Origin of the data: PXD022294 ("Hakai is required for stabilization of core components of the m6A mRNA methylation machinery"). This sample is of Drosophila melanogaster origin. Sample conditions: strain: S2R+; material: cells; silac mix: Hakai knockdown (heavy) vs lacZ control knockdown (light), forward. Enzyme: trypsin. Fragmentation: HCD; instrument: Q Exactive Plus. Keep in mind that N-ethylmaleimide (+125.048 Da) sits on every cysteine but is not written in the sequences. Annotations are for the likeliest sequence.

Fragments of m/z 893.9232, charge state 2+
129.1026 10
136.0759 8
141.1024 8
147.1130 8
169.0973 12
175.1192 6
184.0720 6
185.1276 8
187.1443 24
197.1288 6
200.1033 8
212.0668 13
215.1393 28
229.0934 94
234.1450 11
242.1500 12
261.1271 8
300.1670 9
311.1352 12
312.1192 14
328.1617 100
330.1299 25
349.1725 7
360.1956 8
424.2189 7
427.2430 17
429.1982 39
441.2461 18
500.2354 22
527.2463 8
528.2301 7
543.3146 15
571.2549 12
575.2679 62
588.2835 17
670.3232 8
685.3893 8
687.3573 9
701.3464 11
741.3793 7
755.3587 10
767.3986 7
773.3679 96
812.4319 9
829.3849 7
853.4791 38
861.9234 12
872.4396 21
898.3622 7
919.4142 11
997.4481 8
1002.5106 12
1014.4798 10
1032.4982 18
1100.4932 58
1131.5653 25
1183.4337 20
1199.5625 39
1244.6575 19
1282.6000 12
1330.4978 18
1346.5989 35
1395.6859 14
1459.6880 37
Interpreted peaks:
  147.1130 y_1
  234.1450 y_2
  349.1725 y_3
  575.2679 y_5
  773.3679 y_7
  872.4396 y_8
  1100.4932 y_9
  1199.5625 y_10
  1346.5989 y_11
  1459.6880 y_12
  229.0934 b_2
  328.1617 b_3
  441.2461 b_4
  588.2835 b_5
  687.3573 b_6
  1014.4798 b_8
  129.1026 y_1-H2O
  755.3587 y_7-H2O
  1282.6000 y_11-CH4SO
  1395.6859 y_12-CH4SO
  212.0668 b_2-NH3
  311.1352 b_3-NH3
  424.2189 b_4-NH3
  571.2549 b_5-NH3
  670.3232 b_6-NH3
  997.4481 b_8-NH3
  300.1670 a_3
  861.9234 precursor-CH4SO^2
  197.1288 VP internal
  261.1271 LM[Oxidation] internal
  360.1956 VLM[Oxidation] internal
Suggested sequence: NNVLM[Oxidation]VCVPTPEDSK
Confidence: near certain, 99%
Chemical formula: C75H123N19O27S2 | Monoisotopic mass: 1785.8277 Da | Share of listed intensity explained: 62% | Bonds covered: 11 of 14 | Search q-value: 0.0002 | Protein's organism: Drosophila melanogaster | Neutral mass: 1785.832 Da | Order taken from the database: P9-T10, P11-E12